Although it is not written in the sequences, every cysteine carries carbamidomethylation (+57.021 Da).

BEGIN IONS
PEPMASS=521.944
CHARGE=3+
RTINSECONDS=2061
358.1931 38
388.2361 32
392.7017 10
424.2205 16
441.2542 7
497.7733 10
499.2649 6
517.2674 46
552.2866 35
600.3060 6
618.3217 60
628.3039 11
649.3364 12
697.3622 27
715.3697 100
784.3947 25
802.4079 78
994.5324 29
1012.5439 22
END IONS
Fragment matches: y4 = 388.2361 | y5 = 517.2674 | y6 = 618.3217 | y7 = 715.3697 | y7^2 = 358.1931 | y8 = 802.4079 | y10 = 1012.5439 | b3 = 424.2205 | b4 = 552.2866 | b5 = 649.3364 | y5-H2O = 499.2649 | y6-H2O = 600.3060 | y7-H2O = 697.3622 | y8-H2O = 784.3947 | y8-H2O^2 = 392.7017 | y10-H2O = 994.5324 | y10-H2O^2 = 497.7733
Possible peptides:
#1 FYIQPLSPTEAAAR, 99%
Mods: none
Formula: C72H110N18O21
Theoretical neutral mass: 1562.8093 Da
Backbone bonds with an ion: 8 of 13
Neutral mass: 1562.810 Da
Order not fixed by the main ion series: F1-I3, A11-R14

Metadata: In terms of species, the sample is from Arabidopsis thaliana. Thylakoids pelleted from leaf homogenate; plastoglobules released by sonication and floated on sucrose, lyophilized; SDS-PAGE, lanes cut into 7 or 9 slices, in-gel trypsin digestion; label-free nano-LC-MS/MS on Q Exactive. Recorded for this sample: strain: Col-0; time: 2.5 weeks growth; medium: soil, 16 hour photoperiod. Proteins were proteolysed with trypsin. The peptides were measured on Q Exactive.